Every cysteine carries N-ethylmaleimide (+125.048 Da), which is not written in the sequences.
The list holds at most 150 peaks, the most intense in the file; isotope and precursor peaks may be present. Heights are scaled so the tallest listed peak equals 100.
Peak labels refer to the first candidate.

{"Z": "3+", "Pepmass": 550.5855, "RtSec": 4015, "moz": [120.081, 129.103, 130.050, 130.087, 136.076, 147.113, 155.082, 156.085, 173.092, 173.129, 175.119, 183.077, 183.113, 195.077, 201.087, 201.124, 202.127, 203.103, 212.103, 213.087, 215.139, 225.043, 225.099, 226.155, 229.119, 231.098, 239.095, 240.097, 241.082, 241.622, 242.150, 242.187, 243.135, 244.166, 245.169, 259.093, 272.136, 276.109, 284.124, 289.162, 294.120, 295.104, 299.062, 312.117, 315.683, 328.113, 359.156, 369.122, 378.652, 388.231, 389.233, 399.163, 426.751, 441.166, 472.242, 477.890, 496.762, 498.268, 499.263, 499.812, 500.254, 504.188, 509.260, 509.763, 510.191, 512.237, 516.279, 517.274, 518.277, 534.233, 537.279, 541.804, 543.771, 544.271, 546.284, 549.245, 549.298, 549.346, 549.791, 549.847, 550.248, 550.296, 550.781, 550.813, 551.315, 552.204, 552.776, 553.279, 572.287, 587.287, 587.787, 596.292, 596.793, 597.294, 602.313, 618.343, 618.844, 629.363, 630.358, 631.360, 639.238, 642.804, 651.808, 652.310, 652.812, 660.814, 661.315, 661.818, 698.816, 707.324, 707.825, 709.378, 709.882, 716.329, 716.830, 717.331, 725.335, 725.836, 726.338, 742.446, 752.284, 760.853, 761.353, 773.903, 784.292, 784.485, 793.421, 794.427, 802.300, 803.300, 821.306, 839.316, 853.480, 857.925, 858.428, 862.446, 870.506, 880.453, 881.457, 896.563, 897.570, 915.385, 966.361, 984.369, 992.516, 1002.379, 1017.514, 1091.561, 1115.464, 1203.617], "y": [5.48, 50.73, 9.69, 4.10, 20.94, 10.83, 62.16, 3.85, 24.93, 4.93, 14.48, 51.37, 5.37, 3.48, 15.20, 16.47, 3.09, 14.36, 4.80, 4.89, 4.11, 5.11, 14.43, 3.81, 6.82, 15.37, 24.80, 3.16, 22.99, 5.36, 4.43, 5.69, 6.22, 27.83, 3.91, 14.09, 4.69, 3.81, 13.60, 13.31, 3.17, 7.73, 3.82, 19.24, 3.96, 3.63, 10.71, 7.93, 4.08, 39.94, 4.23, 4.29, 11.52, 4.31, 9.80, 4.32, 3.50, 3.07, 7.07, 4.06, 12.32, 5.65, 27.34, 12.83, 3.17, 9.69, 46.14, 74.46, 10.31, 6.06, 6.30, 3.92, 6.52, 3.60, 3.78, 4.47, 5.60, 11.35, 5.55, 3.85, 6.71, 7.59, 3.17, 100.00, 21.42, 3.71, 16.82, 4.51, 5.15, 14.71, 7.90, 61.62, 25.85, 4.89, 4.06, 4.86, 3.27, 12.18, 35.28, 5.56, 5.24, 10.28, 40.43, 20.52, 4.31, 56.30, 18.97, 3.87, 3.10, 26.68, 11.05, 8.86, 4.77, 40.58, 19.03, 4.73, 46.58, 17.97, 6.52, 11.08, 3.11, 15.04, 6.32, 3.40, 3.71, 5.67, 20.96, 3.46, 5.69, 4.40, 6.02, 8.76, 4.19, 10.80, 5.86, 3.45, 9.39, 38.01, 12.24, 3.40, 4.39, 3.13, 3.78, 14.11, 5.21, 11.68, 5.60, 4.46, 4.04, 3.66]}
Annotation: 136.076 imm. Y, 173.092 a2+, 175.119 y1+, 183.077 b2-H2O+, 201.087 b2+, 201.124 internal-EV-CO, 202.127 internal-EV-CO 13C, 215.139 internal-LE-CO, 225.099 internal-SH, 229.119 internal-EV, 231.098 internal-EE-CO, 241.082 internal-EE-H2O, 243.135 internal-LE, 259.093 internal-EE, 272.136 y2-NH3+, 289.162 y2+, 312.117 b3-H2O+, 315.683 y5++, 388.231 y3+, 389.233 y3+ 13C, 399.163 internal-SSHS, 441.166 b4-H2O+, 499.263 y4-H2O+, 509.260 y8++, 509.763 y8++ 13C, 517.274 y4+, 518.277 y4+ 13C, 543.771 y9-H2O++, 544.271 y9-H2O++ 13C, 552.776 y9++, 553.279 y9++ 13C, 587.287 y10-H2O++, 587.787 y10-H2O++ 13C, 596.292 y10++, 596.793 y10++ 13C, 597.294 y10++ 13C2, 630.358 y5+, 631.360 y5+ 13C, 651.808 y11-H2O++, 652.310 y11-H2O++ 13C, 652.812 y11-H2O++ 13C2, 660.814 y11++, 661.315 y11++ 13C, 661.818 y11++ 13C2, 716.329 y12-H2O++, 716.830 y12-H2O++ 13C, 717.331 y12-H2O++ 13C2, 725.335 y12++, 725.836 y12++ 13C, 726.338 y12++ 13C2, 752.284 b7-H2O+, 760.853 y13++, 761.353 y13++ 13C, 793.421 y6+, 794.427 y6+ 13C, 839.316 b8-H2O+, 862.446 y7-H2O+, 880.453 y7+, 881.457 y7+ 13C, 1002.379 b9-H2O+, 1017.514 y8+, 1115.464 b10-H2O+
Rank 1: EAEESSHSYLEVNR
Estimated confidence: secure, 99%
Modified residues: none
Formula: C68H104N20O28
Mass error: +1.1 ppm
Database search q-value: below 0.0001
Residues the ladder does not order: none

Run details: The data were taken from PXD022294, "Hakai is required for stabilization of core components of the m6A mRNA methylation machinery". Organism: Drosophila melanogaster. The peptides result from digestion with trypsin. Instrument: Q Exactive Plus, HCD.